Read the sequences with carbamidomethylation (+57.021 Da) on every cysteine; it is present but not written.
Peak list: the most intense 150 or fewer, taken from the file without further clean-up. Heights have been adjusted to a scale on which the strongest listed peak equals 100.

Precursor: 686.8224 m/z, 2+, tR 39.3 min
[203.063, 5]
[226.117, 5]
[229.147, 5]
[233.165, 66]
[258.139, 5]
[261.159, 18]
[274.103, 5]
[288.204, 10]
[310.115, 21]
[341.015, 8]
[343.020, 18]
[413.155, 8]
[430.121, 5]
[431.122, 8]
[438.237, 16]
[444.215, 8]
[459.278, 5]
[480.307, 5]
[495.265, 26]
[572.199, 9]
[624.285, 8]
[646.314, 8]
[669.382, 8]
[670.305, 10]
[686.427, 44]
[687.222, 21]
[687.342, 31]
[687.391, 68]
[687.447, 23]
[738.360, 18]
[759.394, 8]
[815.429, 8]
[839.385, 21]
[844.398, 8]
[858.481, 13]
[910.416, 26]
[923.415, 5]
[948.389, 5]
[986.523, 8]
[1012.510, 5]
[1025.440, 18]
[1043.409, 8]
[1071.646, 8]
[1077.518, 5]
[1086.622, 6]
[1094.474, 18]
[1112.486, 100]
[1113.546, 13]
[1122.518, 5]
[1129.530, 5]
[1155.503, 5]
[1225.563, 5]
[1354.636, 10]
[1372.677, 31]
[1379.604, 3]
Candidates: {"FISDATNEGSGFK": 0.99}
Modifications: none
Molecular formula: C60H89N15O22
Intensity explained: 39%
Cleavages seen: 8 of 12
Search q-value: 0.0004
Observed mass: 1371.630 Da
Fragment assignments: 233.165: a2, 261.159: b2, 274.103: internal-SDA, 438.237: y4, 495.265: y5, 624.285: y6, 839.385: y8, 910.416: y9, 1025.440: y10, 1094.474: y11-H2O, 1112.486: y11, 1225.563: y12

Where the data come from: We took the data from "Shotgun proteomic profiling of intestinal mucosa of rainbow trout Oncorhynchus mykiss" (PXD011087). Sampled organism(s): Oncorhynchus mykiss. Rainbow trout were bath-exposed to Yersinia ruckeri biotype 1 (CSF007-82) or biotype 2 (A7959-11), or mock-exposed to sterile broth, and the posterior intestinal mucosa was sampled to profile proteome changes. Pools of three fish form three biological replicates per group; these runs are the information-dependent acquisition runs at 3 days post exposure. Sample conditions: material: posterior intestinal mucosa; treatment: Yersinia ruckeri biotype 2 (A7959-11) bath exposure; time: 3 days post exposure; extract: FASP tryptic digest. Protease for the digest: trypsin. Source instrument: TripleTOF 5600.